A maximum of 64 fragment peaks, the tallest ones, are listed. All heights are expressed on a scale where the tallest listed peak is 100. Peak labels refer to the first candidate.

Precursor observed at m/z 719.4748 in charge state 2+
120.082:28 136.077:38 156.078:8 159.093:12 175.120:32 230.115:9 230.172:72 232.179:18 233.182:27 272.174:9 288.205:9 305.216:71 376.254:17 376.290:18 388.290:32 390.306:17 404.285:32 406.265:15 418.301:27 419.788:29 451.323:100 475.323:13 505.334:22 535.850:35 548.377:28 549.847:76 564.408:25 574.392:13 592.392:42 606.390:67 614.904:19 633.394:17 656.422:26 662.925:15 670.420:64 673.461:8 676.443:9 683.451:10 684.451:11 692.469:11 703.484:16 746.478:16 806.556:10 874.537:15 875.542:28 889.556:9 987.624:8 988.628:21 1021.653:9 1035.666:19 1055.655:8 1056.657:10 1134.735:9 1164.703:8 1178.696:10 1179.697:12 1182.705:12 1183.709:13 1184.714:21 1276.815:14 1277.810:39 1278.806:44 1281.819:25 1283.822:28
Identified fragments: 451.32 y1 +K(tmtpro), 564.41 y2 +L, 692.47 y3 +Q, 404.29 b1 +(tmtpro)-V, 505.33 b2 +T, 633.39 b3 +Q, 746.48 b4 +L, 874.54 b5 +Q, 987.62 b6 +L, 376.29 a1, 305.22 whole tag
Peptide: (tmtpro)-VTQLQLK(tmtpro)
Reliability: 0.95
Mods: a TMTpro tag on the N-terminus and a TMTpro tag on K7; Elemental formula: C53[13C]14H118N12[15N]4O17; Monoisotopic mass: 1436.9212 Da; Explained intensity: 22%; Source protein: Rho guanine nucleotide exchange factor 11 (Arhgef11, Q68FM7); Species: Mus musculus; Neutral mass: 1436.935 Da; Order not shown by the fragments: none

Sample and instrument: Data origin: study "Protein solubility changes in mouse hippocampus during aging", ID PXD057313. Origin (species): Mus musculus. Conditions of this sample: run type: fraction series; material: hippocampus; fraction: 14. enzyme=trypsin. The instrument in this experiment was Orbitrap Exploris 480; ions were fragmented by HCD.